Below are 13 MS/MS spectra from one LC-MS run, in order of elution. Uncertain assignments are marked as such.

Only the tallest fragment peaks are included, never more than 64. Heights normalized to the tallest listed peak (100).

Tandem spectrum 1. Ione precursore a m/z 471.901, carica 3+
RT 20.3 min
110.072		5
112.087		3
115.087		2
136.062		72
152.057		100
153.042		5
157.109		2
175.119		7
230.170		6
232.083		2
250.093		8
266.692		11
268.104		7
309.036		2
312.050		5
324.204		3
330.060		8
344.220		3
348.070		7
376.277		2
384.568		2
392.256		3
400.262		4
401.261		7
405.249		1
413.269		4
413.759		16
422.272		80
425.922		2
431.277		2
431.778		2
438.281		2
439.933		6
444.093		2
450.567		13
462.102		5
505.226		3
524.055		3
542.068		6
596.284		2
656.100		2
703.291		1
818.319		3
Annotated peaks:
* 112.087 = immonium R-NH3
* 157.109 = y1-H2O+
* 175.119 = y1+
* 230.170 = intact tag
* 266.692 = y2++
* 324.204 = y3++
* 450.567 = precursor-CH4SO+++
* 505.226 = b2+
* 703.291 = b4-CH4SO+
* 818.319 = b5-CH4SO+
Peptide call: [TMT6plex]-C[Carbamidomethyl]DM[Oxidation]DDK[TMT6plex]R 45%

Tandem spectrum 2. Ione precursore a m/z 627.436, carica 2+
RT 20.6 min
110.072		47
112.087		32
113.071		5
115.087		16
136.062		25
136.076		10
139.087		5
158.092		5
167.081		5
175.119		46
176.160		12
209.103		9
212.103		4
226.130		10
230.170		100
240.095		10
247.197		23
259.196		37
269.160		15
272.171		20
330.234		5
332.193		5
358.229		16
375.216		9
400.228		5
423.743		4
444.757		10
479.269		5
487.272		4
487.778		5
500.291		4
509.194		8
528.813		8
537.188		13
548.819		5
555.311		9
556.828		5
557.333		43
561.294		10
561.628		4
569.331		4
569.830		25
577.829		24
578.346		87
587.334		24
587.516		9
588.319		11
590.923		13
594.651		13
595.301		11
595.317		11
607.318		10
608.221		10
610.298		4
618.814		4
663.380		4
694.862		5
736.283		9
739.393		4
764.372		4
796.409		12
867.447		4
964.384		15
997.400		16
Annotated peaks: -
Peptide call: no confident match

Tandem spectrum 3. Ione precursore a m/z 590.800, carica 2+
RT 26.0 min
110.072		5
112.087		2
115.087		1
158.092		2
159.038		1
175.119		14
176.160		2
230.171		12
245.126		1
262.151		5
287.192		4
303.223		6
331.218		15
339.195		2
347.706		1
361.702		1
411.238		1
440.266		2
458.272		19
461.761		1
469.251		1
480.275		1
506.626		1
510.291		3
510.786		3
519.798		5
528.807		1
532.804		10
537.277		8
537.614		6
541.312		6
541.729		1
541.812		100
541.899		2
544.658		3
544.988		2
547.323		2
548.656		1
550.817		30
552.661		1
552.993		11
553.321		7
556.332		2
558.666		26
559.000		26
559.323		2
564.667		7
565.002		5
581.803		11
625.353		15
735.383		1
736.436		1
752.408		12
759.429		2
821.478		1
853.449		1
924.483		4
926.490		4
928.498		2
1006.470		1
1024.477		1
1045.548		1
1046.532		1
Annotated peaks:
* 112.087 = immonium R-NH3
* 158.092 = y1-NH3+
* 175.119 = y1+
* 230.171 = intact tag
* 245.126 = y2-NH3+
* 262.151 = y2+
* 303.223 = a1+
* 331.218 = b1+
* 440.266 = y4-H2O+
* 458.272 = y4+
* 541.812 = precursor-H3PO4++
* 556.332 = b3+
* 625.353 = b4-H3PO4+
* 752.408 = y7-H3PO4+
* 821.478 = b6-H3PO4+
Peptide call: [TMT6plex]-TPQS[Phospho]PVSR 75%

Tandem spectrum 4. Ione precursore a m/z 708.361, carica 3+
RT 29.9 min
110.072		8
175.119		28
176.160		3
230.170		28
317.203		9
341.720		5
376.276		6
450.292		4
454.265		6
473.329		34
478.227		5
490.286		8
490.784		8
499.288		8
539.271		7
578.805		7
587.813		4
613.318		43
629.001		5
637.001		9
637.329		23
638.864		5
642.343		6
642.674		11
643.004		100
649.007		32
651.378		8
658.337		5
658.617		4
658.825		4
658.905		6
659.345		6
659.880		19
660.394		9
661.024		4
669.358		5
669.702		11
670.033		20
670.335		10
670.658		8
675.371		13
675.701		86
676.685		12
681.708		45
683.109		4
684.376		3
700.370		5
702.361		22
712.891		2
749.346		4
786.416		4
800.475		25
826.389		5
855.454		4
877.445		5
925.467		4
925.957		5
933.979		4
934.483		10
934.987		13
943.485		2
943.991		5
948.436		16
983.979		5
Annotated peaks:
* 110.072 = immonium H
* 230.170 = intact tag
* 317.203 = b1+
* 376.276 = y1+
* 454.265 = b2+
* 473.329 = y2+
* 578.805 = b8++
* 613.318 = b9-H3PO4++
* 675.701 = precursor-H3PO4+++
* 702.361 = precursor-H2O+++
* 712.891 = y11-H3PO4++
* 786.416 = y12-H3PO4++
* 800.475 = y5+
Peptide call: [TMT6plex]-SHFTPNSRS[Phospho]PTEPK[TMT6plex] 98%

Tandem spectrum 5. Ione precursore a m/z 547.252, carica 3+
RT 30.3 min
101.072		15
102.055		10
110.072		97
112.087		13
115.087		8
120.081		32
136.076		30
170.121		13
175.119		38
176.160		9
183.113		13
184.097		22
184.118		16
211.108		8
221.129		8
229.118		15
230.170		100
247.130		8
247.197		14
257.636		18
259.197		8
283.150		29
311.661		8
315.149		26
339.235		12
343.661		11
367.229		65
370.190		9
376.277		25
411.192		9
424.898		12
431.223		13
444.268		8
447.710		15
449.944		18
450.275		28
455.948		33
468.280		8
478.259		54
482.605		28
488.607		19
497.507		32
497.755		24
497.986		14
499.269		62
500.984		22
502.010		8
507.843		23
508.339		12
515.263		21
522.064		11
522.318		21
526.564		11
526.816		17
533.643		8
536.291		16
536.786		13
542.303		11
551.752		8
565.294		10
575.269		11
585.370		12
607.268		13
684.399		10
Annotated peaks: -
Peptide call: unassigned

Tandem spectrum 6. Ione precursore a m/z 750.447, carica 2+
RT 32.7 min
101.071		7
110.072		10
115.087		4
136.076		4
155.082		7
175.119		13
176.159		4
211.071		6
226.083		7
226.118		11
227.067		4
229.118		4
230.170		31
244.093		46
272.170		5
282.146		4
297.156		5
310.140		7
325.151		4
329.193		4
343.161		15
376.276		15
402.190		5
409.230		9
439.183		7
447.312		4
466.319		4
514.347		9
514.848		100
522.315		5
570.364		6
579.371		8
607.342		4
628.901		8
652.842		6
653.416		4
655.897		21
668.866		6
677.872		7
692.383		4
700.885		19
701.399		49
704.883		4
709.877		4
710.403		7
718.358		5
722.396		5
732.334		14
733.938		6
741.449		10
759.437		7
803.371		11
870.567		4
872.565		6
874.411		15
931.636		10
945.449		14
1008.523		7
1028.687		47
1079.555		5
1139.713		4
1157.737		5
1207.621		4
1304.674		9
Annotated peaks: -
Peptide call: unassigned

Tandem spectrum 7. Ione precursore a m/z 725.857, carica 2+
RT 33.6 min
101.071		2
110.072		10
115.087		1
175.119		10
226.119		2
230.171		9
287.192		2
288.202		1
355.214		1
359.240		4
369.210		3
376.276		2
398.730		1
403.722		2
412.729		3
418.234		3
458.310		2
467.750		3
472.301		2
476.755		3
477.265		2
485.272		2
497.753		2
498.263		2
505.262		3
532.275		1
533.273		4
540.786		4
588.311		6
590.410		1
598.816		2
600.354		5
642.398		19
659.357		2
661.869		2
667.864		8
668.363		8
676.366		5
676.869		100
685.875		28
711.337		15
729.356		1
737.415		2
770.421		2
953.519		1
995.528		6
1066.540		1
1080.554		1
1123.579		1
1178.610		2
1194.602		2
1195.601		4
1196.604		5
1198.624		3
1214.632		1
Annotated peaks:
* 110.072 = immonium H
* 175.119 = y1+
* 230.171 = intact tag
* 287.192 = b1+
* 288.202 = y2+
* 359.240 = y3+
* 418.234 = b2+
* 458.310 = y4+
* 477.265 = a3+
* 497.753 = b8-H3PO4++
* 505.262 = b3+
* 533.273 = b9-H3PO4++
* 642.398 = y6+
* 676.869 = precursor-H3PO4++
* 711.337 = b5-H3PO4+
* 1066.540 = y10-H3PO4+
* 1178.610 = b10-H3PO4+
Peptide call: [TMT6plex]-GMSHS[Phospho]PSVALR 95%

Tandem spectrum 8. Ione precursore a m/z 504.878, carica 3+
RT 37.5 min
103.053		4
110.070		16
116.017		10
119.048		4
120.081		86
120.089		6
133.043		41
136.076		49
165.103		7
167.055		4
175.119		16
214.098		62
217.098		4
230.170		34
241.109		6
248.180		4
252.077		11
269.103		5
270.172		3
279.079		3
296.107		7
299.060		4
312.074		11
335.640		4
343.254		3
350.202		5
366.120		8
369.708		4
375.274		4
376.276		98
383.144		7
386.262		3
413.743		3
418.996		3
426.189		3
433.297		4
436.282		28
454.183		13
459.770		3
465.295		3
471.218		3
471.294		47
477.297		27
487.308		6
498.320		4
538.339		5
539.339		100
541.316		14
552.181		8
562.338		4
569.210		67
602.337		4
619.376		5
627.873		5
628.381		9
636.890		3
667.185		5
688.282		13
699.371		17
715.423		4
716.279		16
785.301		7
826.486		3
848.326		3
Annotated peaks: -
Peptide call: not identified

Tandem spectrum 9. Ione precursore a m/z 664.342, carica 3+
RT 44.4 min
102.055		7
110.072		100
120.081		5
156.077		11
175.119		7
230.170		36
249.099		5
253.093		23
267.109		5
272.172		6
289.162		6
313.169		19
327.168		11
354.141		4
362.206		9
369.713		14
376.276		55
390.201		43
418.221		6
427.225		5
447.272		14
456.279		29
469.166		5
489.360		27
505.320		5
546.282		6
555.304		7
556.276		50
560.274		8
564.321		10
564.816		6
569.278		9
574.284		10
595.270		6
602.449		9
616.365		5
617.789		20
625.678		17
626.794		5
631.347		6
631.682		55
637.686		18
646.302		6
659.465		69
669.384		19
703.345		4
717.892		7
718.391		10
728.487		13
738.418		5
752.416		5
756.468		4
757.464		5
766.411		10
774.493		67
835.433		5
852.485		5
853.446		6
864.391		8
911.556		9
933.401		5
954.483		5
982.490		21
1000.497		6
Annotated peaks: -
Peptide call: no confident match

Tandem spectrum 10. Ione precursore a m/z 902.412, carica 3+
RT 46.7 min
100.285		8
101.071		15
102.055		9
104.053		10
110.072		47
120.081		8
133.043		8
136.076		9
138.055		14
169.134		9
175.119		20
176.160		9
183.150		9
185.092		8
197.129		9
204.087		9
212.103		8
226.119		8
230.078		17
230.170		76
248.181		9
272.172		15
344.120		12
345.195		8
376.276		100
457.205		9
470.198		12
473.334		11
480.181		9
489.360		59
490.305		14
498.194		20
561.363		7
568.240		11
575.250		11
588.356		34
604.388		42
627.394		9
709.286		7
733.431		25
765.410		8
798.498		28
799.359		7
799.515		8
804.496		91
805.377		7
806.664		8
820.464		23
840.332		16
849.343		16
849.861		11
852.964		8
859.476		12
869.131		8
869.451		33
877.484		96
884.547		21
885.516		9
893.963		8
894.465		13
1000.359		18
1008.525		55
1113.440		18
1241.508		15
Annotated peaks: -
Peptide call: no peptide assigned

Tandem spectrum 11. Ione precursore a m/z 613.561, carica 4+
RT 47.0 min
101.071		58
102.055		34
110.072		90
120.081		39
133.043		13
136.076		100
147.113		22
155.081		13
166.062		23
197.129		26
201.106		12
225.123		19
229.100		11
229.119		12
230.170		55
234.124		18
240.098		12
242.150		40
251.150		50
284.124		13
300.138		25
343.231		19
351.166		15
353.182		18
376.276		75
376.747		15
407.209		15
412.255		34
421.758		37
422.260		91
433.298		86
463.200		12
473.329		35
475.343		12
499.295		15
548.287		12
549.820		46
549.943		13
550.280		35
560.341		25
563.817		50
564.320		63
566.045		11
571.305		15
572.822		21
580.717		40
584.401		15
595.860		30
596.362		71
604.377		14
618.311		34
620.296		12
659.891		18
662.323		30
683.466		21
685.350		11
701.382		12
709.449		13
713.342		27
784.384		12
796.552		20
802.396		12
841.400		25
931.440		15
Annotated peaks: -
Peptide call: none found

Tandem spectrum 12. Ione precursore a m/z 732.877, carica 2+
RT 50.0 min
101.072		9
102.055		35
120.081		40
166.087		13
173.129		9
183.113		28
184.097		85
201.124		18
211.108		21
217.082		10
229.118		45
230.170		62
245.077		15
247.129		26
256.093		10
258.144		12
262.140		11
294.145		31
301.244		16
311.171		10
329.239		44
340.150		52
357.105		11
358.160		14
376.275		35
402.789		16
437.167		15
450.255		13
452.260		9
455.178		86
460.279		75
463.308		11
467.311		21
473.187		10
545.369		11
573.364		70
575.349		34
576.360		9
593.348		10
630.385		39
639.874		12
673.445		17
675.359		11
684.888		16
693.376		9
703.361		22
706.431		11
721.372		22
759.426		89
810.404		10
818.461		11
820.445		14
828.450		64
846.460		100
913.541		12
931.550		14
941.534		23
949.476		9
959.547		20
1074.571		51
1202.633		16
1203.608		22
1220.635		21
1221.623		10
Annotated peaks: -
Peptide call: no confident match

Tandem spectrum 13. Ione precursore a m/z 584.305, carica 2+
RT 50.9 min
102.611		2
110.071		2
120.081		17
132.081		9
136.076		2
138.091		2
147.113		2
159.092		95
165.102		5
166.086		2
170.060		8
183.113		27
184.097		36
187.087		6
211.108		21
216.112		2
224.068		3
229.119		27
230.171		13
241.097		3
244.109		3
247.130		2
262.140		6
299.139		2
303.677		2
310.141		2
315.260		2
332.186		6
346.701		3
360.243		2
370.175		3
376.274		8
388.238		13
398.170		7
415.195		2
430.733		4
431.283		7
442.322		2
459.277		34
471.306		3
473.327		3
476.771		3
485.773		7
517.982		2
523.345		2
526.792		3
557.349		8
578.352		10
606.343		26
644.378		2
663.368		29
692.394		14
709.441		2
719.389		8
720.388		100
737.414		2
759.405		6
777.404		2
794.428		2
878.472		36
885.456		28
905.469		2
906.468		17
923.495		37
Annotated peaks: -
Peptide call: unassigned

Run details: The origin of the sample is Mus musculus. Liver lysed in 8 M urea, reduced, alkylated and trypsin-digested. Peptides TMT-labelled and pooled, fractionated by high-pH reverse-phase HPLC into 12 fractions, IMAC phosphopeptide enrichment, then LC-MS/MS on a Q Exactive Plus. Experimental condition: material: liver; extract: phosphopeptides (IMAC enrichment). Digestion enzyme: trypsin. The instrument was Q Exactive Plus, and the fragmentation method was HCD.